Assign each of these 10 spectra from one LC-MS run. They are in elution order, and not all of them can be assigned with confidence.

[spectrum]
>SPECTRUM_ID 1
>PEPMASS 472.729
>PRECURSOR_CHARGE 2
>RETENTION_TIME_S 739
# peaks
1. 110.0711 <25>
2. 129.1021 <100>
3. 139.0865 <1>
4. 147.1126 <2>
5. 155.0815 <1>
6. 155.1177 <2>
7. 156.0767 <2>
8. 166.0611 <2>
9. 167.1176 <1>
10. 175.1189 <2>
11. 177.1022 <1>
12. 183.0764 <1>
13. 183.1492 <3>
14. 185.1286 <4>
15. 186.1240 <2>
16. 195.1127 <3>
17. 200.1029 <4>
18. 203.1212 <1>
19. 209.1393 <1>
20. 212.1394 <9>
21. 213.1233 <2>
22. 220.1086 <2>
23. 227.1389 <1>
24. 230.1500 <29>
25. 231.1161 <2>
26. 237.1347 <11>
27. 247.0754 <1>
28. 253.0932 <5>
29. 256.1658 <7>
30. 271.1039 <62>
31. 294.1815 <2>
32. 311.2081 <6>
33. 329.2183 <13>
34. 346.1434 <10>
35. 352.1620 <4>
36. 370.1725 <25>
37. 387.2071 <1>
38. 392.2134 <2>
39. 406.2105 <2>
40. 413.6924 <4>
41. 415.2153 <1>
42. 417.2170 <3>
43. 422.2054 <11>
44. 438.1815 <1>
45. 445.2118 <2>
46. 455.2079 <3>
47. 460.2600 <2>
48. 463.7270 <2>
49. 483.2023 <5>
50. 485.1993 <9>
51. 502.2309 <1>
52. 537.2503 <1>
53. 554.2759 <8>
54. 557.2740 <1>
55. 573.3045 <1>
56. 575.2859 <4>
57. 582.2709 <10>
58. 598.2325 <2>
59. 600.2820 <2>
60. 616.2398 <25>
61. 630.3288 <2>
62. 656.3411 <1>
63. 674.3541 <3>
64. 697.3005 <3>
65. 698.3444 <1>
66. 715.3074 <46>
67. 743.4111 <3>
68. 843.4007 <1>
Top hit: TKVMDVHD - 99%
Modifications: none
Elemental formula: C39H65N11O14S
Matched peaks: 271.1039 (y2); 370.1725 (y3); 485.1993 (y4); 616.2398 (y5); 715.3074 (y6); 843.4007 (y7); 422.2054 (y7^2+); 230.1500 (b2); 329.2183 (b3); 460.2600 (b4); 575.2859 (b5); 674.3541 (b6); 406.2105 (b7^2+); 253.0932 (y2-H2O); 352.1620 (y3-H2O); 598.2325 (y5-H2O); 697.3005 (y6-H2O); 413.6924 (y7-NH3^2+); 212.1394 (b2-H2O); 213.1233 (b2-NH3); 311.2081 (b3-H2O); 557.2740 (b5-H2O); 656.3411 (b6-H2O); 463.7270 (precursor-H2O^2+); 203.1212 (internal VM-CO); 209.1393 (internal VH-CO); 231.1161 (internal VM); 237.1347 (internal VH); 247.0754 (internal MD); 346.1434 (internal VMD); 445.2118 (internal VMDV); 483.2023 (internal MDVH); 110.0711 (imm H)

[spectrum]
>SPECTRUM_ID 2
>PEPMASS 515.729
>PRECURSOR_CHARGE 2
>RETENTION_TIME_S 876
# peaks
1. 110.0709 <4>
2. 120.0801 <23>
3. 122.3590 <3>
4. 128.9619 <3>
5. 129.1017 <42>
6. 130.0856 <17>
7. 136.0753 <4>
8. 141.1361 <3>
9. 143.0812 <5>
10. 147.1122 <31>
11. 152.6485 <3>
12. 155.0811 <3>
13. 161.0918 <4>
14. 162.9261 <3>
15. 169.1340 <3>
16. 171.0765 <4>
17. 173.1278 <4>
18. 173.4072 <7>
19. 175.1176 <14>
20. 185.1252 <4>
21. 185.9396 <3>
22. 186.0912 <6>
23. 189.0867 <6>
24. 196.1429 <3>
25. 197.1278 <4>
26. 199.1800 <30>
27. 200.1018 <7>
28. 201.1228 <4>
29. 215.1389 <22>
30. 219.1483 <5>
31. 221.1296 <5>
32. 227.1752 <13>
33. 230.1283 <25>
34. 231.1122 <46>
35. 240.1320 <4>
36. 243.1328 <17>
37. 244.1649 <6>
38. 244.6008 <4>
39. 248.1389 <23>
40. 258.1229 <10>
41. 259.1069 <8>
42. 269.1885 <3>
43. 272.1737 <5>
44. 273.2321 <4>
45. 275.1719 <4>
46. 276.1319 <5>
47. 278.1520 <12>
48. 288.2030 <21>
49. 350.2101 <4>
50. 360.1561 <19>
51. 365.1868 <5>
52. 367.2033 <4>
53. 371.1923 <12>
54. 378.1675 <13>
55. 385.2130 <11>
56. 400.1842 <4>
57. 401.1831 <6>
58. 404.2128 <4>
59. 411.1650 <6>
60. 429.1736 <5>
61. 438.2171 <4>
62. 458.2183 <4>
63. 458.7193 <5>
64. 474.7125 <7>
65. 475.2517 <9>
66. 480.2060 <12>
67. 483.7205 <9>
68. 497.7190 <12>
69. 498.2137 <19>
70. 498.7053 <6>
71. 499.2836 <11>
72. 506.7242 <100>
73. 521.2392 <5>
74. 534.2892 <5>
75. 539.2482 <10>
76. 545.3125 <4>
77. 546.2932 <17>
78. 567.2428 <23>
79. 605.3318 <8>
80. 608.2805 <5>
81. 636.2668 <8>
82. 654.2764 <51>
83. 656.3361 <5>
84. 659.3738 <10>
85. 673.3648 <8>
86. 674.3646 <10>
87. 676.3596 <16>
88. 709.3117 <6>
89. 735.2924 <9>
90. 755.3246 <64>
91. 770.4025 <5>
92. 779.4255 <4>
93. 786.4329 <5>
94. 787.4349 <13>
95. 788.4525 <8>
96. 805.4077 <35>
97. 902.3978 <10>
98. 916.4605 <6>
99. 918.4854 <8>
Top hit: QFTSSS(fo)SMK - 60%; alternatively QFTS(fo)SSSMK - 15%; alternatively QFTSS(fo)SSMK - 10%
Matched peaks, assuming the first: 147.1122 (y1); 278.1520 (y2); 365.1868 (y3); 480.2060 (y4); 567.2428 (y5); 654.2764 (y6); 755.3246 (y7); 378.1675 (y7^2+); 902.3978 (y8); 276.1319 (b2); 129.1017 (y1-H2O); 130.0856 (y1-NH3); 636.2668 (y6-H2O); 258.1229 (b2-H2O); 259.1069 (b2-NH3); 360.1561 (b3-NH3); 735.2924 (b7-H2O); 248.1389 (a2); 506.7242 (precursor-H2O^2+); 120.0801 (imm F)

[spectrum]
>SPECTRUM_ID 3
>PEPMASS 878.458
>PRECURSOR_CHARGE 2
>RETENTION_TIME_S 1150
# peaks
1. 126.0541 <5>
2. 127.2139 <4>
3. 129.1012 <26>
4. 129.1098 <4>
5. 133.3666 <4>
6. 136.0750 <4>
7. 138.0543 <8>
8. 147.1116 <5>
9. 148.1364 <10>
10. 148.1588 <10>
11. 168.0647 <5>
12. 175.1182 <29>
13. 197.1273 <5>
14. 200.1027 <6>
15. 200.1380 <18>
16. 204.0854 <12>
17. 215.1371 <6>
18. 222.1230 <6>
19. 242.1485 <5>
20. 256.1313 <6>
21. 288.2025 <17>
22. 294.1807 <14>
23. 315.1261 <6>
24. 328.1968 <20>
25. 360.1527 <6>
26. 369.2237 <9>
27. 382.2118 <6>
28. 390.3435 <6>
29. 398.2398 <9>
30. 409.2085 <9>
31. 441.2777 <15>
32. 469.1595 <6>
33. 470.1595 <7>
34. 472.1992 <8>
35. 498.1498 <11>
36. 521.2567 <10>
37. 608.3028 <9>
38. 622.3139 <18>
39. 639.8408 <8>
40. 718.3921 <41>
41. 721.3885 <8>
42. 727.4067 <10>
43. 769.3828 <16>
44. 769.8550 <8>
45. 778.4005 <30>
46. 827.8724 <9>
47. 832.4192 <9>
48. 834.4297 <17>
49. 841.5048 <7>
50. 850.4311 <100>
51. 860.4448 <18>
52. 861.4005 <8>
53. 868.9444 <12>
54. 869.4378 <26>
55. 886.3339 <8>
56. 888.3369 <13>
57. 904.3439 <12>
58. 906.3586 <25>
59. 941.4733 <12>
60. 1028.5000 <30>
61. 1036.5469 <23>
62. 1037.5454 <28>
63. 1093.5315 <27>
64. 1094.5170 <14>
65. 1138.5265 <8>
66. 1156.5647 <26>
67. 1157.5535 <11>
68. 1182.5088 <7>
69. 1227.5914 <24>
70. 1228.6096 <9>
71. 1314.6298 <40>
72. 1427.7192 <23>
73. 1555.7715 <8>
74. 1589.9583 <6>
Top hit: AKQLSAQSYGVTSSTAR with an M+1 precursor - 99%
Modifications: none
Elemental formula: C73H123N23O27
Matched peaks: 175.1182 (y1); 622.3139 (y6); 721.3885 (y7); 778.4005 (y8); 941.4733 (y9); 1028.5000 (y10); 1156.5647 (y11); 1227.5914 (y12); 1314.6298 (y13); 1427.7192 (y14); 1555.7715 (y15); 200.1380 (b2); 328.1968 (b3); 441.2777 (b4); 727.4067 (b7); 1138.5265 (y11-H2O); 769.3828 (y15-H2O^2+); 868.9444 (precursor-H2O^2+); 869.4378 (precursor-NH3^2+); 136.0750 (imm Y)

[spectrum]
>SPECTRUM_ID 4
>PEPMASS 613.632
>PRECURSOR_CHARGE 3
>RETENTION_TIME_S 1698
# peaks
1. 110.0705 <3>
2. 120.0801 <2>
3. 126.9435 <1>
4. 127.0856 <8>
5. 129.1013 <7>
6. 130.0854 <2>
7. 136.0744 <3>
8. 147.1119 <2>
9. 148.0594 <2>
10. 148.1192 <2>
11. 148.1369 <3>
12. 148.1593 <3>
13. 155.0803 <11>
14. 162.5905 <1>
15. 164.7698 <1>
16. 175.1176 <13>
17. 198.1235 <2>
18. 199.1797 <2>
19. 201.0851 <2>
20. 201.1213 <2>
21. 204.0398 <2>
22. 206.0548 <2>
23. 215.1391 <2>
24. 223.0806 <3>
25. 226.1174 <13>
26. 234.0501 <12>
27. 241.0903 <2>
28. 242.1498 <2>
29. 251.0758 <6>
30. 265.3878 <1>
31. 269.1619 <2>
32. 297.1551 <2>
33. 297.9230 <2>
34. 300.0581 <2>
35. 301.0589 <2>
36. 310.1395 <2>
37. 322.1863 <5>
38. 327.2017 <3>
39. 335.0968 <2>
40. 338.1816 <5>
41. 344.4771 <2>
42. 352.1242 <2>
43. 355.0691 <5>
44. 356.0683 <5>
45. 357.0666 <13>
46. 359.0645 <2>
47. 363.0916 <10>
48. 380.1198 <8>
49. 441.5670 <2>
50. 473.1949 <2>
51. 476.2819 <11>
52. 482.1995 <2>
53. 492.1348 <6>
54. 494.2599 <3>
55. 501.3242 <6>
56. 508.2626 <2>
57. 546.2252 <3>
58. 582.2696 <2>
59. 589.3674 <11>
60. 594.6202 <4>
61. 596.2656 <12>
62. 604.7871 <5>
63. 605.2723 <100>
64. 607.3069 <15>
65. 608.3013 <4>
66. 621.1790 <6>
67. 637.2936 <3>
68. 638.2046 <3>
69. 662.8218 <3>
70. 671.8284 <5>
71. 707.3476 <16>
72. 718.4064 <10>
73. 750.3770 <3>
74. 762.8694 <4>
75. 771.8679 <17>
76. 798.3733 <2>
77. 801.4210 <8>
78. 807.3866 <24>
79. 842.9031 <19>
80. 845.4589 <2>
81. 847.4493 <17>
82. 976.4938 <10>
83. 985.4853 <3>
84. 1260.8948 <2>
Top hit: GPAAEAEPEHSFDGLRR - 99%
Modifications: none
Elemental formula: C78H119N25O27
Matched peaks: 175.1176 (y1); 501.3242 (y4); 494.2599 (y8^2+); 607.3069 (y10^2+); 671.8284 (y11^2+); 707.3476 (y12^2+); 771.8679 (y13^2+); 807.3866 (y14^2+); 842.9031 (y15^2+); 594.6202 (y16^3+); 155.0803 (b2); 226.1174 (b3); 297.1551 (b4); 662.8218 (y11-H2O^2+); 762.8694 (y13-H2O^2+); 798.3733 (y14-H2O^2+); 127.0856 (a2); 198.1235 (a3); 269.1619 (a4); 110.0705 (imm H); 120.0801 (imm F)

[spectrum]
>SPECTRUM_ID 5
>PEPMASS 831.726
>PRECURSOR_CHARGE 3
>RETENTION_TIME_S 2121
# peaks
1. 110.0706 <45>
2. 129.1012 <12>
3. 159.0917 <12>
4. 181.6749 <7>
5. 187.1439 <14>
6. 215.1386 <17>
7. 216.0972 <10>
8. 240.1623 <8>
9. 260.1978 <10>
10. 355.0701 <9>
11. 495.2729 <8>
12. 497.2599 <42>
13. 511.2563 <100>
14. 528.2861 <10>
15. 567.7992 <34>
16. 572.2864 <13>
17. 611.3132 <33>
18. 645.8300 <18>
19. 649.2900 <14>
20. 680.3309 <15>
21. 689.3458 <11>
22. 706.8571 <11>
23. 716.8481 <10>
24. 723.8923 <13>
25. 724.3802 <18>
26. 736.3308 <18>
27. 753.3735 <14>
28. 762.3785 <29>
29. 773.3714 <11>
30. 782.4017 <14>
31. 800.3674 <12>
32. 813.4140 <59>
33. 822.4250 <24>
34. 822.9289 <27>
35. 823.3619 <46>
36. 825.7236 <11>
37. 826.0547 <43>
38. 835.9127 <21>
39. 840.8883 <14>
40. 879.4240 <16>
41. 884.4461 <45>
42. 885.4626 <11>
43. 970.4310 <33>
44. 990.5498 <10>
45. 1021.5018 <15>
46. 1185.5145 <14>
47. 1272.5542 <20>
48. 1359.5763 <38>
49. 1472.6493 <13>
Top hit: RLLEGEDAHLSSSQFSSGS(fo)QSSR - 10%; alternatively RLLEGEDAHLSSSQFSSGSQS(fo)SR - 10%; alternatively RLLEGEDAHLSSSQFSSGSQSS(fo)R - 10%
Matched peaks, assuming the first: 649.2900 (y6); 736.3308 (y7); 823.3619 (y8); 970.4310 (y9); 1185.5145 (y11); 1272.5542 (y12); 1359.5763 (y13); 1472.6493 (y14); 840.8883 (y16^2+); 813.4140 (b7); 884.4461 (b8); 1021.5018 (b9); 511.2563 (b9^2+); 567.7992 (b10^2+); 611.3132 (b11^2+); 762.3785 (b14^2+); 835.9127 (b15^2+); 879.4240 (b16^2+); 645.8300 (b12-H2O^2+); 689.3458 (b13-H2O^2+); 753.3735 (b14-H2O^2+); 825.7236 (precursor-H2O^3+); 826.0547 (precursor-NH3^3+); 216.0972 (internal SQ); 110.0706 (imm H)

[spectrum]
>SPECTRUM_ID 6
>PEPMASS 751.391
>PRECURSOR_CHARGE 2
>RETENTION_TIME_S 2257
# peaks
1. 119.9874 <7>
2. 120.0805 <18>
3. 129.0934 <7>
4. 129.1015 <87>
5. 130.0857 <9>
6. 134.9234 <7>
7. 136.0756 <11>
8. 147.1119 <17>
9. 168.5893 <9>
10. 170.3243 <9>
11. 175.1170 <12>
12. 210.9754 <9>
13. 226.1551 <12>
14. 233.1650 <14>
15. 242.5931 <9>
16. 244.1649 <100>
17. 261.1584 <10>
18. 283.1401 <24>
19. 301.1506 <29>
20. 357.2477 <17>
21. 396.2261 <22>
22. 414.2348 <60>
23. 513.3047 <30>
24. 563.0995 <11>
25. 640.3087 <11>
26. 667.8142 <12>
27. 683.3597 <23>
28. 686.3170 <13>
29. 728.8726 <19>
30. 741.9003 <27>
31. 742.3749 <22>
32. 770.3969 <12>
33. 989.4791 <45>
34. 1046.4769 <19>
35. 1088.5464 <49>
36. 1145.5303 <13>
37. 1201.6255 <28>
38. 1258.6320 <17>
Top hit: DGKLVS(fo)ESSDVLPK - 30%; alternatively DGKLVSES(fo)SDVLPK - 30%; alternatively DGKLVSESS(fo)DVLPK - 30%
Matched peaks, assuming the first: 147.1119 (y1); 244.1649 (y2); 357.2477 (y3); 989.4791 (y9); 1088.5464 (y10); 1201.6255 (y11); 301.1506 (b3); 414.2348 (b4); 513.3047 (b5); 1046.4769 (b10); 1145.5303 (b11); 1258.6320 (b12); 129.1015 (y1-H2O); 130.0857 (y1-NH3); 226.1551 (y2-H2O); 283.1401 (b3-H2O); 396.2261 (b4-H2O); 742.3749 (precursor-H2O^2+)

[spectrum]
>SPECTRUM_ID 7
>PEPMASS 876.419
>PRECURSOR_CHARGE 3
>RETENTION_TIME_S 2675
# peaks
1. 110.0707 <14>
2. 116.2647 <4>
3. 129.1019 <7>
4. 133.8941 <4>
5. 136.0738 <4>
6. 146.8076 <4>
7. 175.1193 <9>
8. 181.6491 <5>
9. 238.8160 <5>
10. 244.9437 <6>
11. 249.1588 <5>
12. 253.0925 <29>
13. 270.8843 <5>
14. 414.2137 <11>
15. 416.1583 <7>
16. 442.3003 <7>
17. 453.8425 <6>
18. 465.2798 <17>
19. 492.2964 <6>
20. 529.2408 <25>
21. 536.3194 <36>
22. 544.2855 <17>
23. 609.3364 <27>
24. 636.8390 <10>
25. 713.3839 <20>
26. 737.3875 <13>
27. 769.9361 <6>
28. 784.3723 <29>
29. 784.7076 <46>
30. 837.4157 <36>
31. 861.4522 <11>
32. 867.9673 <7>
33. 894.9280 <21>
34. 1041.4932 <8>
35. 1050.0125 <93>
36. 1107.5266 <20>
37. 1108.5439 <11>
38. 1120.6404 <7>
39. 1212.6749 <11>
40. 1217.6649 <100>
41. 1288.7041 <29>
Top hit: LYHDPNVN(deam)GGTELEPVEGNPYRR - 90%
Modifications: deamidation on N8
Elemental formula: C114H171N33O39
Matched peaks: 175.1193 (y1); 544.2855 (y9^2+); 837.4157 (y15^2+); 894.9280 (y16^2+); 1050.0125 (y19^2+); 1107.5266 (y20^2+); 784.3723 (y21^3+); 414.2137 (b3); 529.2408 (b4); 1041.4932 (y19-NH3^2+); 249.1588 (a2); 416.1583 (internal YHD); 110.0707 (imm H); 136.0738 (imm Y); 784.7076 (y21^3+ M+1)

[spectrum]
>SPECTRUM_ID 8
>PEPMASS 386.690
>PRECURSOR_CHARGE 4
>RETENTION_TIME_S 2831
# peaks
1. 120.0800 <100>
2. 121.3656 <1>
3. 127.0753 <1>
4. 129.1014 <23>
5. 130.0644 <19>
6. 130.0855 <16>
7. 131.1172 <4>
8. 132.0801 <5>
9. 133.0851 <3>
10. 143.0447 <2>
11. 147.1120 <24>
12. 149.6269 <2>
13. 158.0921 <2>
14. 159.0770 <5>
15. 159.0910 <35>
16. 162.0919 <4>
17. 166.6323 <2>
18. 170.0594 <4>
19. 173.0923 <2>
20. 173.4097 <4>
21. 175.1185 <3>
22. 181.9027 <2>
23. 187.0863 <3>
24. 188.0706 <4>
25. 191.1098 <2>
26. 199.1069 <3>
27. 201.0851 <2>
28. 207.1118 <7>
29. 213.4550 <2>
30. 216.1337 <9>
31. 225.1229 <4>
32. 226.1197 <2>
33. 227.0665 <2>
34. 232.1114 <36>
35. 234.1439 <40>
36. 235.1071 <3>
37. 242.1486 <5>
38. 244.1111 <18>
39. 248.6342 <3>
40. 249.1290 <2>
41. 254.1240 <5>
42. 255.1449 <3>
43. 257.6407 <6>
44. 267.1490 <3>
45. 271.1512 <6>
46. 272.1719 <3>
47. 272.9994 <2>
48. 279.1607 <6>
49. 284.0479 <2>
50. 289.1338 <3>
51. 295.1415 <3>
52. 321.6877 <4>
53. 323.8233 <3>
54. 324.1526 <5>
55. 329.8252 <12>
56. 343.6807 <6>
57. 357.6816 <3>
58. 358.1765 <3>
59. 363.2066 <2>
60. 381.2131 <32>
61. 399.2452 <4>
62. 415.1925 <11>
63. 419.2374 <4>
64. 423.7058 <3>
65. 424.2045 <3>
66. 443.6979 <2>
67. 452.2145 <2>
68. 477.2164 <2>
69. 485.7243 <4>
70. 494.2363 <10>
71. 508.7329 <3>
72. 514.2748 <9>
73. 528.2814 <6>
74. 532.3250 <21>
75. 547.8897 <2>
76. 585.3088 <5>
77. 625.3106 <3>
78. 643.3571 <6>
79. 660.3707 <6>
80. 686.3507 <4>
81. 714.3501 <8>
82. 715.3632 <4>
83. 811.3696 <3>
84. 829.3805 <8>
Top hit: NRKDAEDWFFSK with an M+1 precursor - 99%
Modifications: none
Elemental formula: C70H99N19O21
Matched peaks: 147.1120 (y1); 234.1439 (y2); 381.2131 (y3); 191.1098 (y3^2+); 528.2814 (y4); 271.1512 (b2); 399.2452 (b3); 514.2748 (b4); 257.6407 (b4^2+); 585.3088 (b5); 714.3501 (b6); 357.6816 (b6^2+); 829.3805 (b7); 415.1925 (b7^2+); 129.1014 (y1-H2O); 130.0855 (y1-NH3); 216.1337 (y2-H2O); 363.2066 (y3-H2O); 254.1240 (b2-NH3); 127.0753 (b2-H2O^2+); 248.6342 (b4-H2O^2+); 249.1290 (b4-NH3^2+); 811.3696 (b7-H2O); 173.0923 (internal AE-CO); 201.0851 (internal AE); 207.1118 (internal FS-CO); 235.1071 (internal FS); 267.1490 (internal FF-CO); 295.1415 (internal FF); 120.0800 (imm F); 159.0910 (imm W)

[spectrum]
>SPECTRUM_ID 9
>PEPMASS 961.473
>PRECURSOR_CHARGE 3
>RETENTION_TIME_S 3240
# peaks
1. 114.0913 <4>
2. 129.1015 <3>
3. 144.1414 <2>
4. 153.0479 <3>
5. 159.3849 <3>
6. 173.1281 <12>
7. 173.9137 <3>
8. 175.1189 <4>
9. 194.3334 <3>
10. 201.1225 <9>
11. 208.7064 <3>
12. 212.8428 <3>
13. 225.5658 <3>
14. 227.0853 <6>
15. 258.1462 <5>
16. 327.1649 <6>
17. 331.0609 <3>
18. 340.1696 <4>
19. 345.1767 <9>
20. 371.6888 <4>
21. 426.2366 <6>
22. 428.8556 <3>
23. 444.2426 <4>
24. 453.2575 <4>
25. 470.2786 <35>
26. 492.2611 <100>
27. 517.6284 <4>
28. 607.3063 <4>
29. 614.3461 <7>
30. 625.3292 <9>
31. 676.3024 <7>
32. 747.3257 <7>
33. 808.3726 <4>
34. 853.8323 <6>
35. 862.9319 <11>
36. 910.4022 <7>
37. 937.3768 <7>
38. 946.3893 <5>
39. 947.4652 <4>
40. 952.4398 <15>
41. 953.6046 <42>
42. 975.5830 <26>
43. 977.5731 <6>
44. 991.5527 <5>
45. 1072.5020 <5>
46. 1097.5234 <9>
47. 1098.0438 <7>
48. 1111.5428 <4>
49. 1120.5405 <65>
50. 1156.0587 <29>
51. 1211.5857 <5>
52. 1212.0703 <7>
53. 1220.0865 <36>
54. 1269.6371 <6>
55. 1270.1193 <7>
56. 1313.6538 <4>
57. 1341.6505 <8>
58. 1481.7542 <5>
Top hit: SLGSVQAPSYGARPVSSAASVYAGAGGS(fo)GSR - 20%; alternatively SLGSVQAPSYGARPVSSAASVYAGAGGSGS(fo)R - 20%
Matched peaks, assuming the first: 175.1189 (y1); 676.3024 (y8); 910.4022 (y10); 1120.5405 (y24^2+); 1156.0587 (y25^2+); 1220.0865 (y26^2+); 1341.6505 (y29^2+); 201.1225 (b2); 258.1462 (b3); 345.1767 (b4); 444.2426 (b5); 1111.5428 (y24-H2O^2+); 1211.5857 (y26-NH3^2+); 327.1649 (b4-H2O); 426.2366 (b5-H2O); 625.3292 (b7-H2O); 173.1281 (a2)

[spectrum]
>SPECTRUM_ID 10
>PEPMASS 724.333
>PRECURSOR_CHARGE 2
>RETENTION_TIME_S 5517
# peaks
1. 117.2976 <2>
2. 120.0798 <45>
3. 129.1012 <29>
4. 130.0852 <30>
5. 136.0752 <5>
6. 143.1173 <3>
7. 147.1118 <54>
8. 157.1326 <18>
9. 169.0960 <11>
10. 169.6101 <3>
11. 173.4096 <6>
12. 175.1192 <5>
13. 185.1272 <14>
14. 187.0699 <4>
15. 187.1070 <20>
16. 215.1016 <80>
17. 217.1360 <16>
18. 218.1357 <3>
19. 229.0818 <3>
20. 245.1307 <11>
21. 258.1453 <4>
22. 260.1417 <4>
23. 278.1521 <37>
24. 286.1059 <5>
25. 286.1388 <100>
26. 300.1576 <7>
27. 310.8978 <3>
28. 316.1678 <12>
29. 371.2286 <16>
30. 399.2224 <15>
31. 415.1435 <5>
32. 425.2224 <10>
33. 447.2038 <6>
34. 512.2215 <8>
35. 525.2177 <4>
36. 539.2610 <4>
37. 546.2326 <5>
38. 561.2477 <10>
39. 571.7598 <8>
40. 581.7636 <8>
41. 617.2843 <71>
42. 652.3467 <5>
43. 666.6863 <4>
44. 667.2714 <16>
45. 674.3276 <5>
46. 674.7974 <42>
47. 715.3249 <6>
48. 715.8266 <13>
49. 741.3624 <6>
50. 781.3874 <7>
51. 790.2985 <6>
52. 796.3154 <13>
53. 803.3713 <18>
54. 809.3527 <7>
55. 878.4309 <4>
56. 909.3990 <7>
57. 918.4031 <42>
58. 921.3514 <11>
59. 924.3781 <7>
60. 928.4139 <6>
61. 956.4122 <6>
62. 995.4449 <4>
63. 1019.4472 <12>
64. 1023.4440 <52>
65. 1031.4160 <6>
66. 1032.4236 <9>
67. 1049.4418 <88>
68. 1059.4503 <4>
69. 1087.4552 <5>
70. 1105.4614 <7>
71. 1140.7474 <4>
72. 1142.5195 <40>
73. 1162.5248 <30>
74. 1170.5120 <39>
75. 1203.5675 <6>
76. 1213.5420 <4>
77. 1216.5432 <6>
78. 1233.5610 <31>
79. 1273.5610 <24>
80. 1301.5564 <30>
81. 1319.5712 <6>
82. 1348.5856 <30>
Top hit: VDALMDEINFMK and a sodium ion in place of a proton (+21.982 Da), position not fixed by the fragments - 90%
Matched peaks: 147.1118 (y1); 278.1521 (y2); 425.2224 (y3); 539.2610 (y4); 652.3467 (y5); 781.3874 (y6); 918.4031 (y7); 1049.4418 (y8); 525.2177 (y8^2+); 1162.5248 (y9); 581.7636 (y9^2+); 1233.5610 (y10); 617.2843 (y10^2+); 1348.5856 (y11); 674.7974 (y11^2+); 215.1016 (b2); 286.1388 (b3); 399.2224 (b4); 667.2714 (b6); 796.3154 (b7); 909.3990 (b8); 1023.4440 (b9); 1170.5120 (b10); 1301.5564 (b11); 129.1012 (y1-H2O); 130.0852 (y1-NH3); 260.1417 (y2-H2O); 1031.4160 (y8-H2O); 1032.4236 (y8-NH3); 1216.5432 (y10-NH3); 187.1070 (a2); 258.1453 (a3); 371.2286 (a4); 995.4449 (a9); 1142.5195 (a10); 1273.5610 (a11); 715.3249 (precursor-H2O^2+); 715.8266 (precursor-NH3^2+); 157.1326 (internal AL-CO); 185.1272 (internal AL); 187.0699 (internal DA); 217.1360 (internal LM-CO); 245.1307 (internal LM); 300.1576 (internal DAL); 316.1678 (internal ALM); 120.0798 (imm F)

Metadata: Source organism: Homo sapiens. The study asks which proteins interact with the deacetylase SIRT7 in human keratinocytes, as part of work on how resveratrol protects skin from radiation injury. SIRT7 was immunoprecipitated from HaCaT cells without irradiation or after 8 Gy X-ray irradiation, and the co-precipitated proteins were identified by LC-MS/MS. Recorded for this sample: strain: HaCaT; material: keratinocyte cell lysate; medium: DMEM with 10% fetal bovine serum. The proteins underwent trypsin digestion. Instrument used: Orbitrap Fusion. Fragmentation used: HCD.